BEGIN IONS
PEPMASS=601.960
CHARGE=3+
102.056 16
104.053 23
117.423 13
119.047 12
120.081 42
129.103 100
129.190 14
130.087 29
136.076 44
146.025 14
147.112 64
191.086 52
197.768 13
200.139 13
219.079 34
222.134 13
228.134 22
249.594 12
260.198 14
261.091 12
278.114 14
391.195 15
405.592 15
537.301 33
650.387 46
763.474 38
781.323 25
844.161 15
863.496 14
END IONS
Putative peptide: M(ox)AGDKFDMEILNYIK
Probability: 0.98
Modified residues: oxidation on M1 | Chemical formula: C80H126N18O25S2 | Share of listed intensity explained: 83% | Species: Bacillus subtilis | Order not fixed by the main ion series: M1-A2, G3-D7, M8-E9, N12-Y13
Identified fragments: y1-H2O at 129.103, y1 at 147.112, a2 at 191.086, y5 at 650.387, immonium Y at 136.076, immonium F at 120.081, y6 at 763.474, b2 at 219.079, y4 at 537.301, y1-NH3 at 130.087, b7 at 781.323, immonium M at 104.053, int. LN at 228.134, immonium E at 102.056, int. DKF at 391.195, int. NY at 278.114, y2 at 260.198, int. LN-CO at 200.139, int. ME at 261.091

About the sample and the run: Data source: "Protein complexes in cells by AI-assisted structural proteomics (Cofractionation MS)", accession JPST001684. The sample analysed here came from Bacillus subtilis subsp. subtilis str. 168. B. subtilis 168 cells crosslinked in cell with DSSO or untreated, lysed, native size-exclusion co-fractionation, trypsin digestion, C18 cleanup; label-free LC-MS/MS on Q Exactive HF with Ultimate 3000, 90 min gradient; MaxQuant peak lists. Sample conditions: strain: 168. The digestion used trypsin.